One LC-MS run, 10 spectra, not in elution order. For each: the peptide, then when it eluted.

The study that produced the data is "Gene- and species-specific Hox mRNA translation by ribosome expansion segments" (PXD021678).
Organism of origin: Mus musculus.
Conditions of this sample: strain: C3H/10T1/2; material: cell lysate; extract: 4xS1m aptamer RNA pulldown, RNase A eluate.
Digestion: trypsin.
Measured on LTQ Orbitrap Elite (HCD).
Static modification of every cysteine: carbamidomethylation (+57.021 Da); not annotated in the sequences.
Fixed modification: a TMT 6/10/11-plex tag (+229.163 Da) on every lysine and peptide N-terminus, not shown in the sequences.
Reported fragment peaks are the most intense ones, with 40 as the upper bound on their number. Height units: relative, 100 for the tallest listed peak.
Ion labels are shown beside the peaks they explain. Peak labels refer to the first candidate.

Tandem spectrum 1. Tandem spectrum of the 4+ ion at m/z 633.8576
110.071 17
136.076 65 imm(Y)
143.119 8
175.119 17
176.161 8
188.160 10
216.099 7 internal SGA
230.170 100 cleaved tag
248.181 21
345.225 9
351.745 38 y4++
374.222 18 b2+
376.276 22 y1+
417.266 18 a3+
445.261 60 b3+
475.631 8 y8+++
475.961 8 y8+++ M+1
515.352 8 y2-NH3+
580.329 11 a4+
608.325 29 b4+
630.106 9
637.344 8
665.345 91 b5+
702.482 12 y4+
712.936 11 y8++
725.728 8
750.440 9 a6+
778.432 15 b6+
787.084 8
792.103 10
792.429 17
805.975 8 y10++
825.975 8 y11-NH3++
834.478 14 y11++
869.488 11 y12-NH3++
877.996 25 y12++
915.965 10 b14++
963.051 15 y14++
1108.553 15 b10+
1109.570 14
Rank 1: GSAYGLSGADSYKDAVRK (confident)
Eluted at 136.8 min

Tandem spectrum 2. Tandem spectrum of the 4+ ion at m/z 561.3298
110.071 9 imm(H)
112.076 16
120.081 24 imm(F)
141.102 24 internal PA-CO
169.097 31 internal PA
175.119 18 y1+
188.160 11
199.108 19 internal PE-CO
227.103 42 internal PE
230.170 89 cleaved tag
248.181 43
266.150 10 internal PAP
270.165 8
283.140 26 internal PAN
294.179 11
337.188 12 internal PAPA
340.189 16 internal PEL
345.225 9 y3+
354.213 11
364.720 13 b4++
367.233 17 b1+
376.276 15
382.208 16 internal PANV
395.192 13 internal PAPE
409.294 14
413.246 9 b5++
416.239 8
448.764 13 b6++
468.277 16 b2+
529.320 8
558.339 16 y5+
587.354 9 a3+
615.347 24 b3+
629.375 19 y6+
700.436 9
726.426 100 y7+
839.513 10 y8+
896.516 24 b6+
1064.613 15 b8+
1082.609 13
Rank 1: HTFLPAPAPELLPANVIGR (confident)
Eluted at 185.0 min

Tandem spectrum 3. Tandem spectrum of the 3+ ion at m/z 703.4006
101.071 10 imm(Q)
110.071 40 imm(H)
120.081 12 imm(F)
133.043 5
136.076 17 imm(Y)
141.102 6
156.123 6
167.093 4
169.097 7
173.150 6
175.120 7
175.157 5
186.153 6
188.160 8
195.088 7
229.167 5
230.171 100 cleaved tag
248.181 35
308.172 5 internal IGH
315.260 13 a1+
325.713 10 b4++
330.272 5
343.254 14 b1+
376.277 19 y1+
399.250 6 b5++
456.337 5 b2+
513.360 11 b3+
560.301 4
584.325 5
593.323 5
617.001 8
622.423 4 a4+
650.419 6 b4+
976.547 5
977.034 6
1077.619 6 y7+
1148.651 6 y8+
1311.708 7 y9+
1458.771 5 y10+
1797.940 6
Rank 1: IIGHFYASQMAQRK (confident)
Eluted at 144.4 min

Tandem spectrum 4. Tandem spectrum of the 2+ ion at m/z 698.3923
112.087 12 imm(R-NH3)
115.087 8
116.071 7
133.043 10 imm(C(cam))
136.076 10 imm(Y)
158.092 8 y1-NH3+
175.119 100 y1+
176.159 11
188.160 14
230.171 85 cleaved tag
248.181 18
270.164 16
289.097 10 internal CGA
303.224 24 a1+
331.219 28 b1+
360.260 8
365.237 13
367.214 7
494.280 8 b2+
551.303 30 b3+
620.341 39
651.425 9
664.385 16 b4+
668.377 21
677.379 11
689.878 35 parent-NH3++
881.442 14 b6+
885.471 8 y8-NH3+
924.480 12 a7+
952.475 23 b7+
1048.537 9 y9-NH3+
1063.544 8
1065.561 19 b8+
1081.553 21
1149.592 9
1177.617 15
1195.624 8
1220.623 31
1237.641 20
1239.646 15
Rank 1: TYGICGAIRR (confident)
Eluted at 124.5 min

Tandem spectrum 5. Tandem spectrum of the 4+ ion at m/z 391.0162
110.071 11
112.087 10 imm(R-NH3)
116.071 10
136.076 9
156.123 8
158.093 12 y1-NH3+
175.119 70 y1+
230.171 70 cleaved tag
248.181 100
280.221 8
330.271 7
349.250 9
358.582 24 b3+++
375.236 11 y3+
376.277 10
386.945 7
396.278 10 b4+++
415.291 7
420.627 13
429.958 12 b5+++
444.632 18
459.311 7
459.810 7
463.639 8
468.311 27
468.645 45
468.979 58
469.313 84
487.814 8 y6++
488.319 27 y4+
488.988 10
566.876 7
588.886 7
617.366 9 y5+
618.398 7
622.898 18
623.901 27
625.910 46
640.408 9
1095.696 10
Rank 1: KKEITVR (confident)
Eluted at 119.4 min

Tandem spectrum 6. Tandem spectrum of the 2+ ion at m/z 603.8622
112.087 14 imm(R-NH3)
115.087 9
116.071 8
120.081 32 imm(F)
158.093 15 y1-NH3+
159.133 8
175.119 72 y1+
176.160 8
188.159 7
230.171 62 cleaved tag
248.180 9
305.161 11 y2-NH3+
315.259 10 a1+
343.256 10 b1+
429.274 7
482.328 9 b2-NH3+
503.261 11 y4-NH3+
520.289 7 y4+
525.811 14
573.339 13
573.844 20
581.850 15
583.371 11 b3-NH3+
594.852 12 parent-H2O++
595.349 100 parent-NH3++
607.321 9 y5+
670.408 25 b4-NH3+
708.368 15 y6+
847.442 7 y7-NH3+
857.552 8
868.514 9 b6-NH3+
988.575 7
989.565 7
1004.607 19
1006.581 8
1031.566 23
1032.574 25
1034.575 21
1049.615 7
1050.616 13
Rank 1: IRTSPTFR (confident)
Eluted at 121.0 min

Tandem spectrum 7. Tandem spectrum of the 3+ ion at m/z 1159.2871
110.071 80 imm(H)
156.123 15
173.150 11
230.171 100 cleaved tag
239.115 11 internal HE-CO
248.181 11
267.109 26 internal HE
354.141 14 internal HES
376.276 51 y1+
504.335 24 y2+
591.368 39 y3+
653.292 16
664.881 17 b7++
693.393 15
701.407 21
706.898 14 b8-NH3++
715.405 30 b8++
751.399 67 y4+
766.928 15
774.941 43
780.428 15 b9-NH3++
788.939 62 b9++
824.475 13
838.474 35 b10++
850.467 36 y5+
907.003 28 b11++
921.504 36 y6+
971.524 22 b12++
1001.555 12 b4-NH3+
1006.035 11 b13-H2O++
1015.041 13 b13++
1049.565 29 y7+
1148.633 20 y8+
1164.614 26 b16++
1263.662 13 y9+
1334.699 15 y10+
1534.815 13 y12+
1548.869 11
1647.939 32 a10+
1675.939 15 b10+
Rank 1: DRCKPVNTFVHESLADVQAVCSQK (confident)
Eluted at 154.6 min

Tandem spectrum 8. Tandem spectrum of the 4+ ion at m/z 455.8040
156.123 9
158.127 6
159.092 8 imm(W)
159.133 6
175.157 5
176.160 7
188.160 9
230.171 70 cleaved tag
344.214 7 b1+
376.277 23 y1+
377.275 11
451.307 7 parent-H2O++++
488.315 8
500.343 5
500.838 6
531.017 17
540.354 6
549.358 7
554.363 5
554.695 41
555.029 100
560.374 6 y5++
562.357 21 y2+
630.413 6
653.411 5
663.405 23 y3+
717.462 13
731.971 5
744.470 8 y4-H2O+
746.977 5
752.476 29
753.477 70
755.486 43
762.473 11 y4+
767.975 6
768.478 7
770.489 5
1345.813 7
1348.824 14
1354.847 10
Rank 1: NKKVTWK (confident)
Eluted at 129.8 min

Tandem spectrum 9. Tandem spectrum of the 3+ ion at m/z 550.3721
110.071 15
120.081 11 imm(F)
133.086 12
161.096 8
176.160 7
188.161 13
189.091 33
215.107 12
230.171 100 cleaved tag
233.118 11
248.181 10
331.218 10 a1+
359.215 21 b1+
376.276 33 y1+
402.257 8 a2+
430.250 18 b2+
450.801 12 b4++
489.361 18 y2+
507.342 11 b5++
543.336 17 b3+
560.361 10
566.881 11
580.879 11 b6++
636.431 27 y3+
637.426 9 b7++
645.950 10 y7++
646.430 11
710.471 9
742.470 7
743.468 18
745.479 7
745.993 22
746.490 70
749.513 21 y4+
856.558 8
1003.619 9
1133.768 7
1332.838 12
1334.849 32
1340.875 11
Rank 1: EALKLFLK (confident)
Eluted at 175.9 min

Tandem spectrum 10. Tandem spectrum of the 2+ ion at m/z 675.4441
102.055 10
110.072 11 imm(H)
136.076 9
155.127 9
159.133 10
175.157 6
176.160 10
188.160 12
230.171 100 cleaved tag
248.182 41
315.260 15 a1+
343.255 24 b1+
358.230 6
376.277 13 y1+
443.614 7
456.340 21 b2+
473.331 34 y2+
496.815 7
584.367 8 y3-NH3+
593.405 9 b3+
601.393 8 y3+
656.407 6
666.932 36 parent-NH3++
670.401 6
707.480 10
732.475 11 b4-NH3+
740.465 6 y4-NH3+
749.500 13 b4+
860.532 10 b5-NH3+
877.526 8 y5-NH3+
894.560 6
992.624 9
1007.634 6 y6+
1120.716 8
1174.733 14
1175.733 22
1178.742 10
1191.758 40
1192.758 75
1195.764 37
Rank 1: LLHRQPK (confident)
Eluted at 116.5 min